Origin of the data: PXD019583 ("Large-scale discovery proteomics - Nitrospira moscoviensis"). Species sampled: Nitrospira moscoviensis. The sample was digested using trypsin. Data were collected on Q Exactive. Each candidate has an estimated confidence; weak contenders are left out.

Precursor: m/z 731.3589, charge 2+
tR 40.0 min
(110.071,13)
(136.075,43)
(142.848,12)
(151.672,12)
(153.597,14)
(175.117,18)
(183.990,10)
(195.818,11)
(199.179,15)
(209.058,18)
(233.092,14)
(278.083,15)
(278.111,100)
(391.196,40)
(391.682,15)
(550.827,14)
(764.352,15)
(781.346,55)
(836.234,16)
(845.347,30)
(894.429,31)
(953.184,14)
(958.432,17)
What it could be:
* YNLLIGEHM(ox)AER	very likely
Chemical formula: C63H100N18O20S
Precursor error: -3.4 ppm
Share of listed intensity explained: 64%
Protein match: Cell shape-determining protein MreB (mreB, A0A0K2G8L5)
Measured neutral mass: 1460.703 Da
Order not fixed by the main ion series: Y1-N2, G6-E11
Ions assigned: 278.111 b2, 781.346 y7-CH4SO, 136.075 immonium Y, 391.196 b3, 894.429 y8-CH4SO, 845.347 y7, 175.117 y1, 958.432 y8, 110.071 immonium H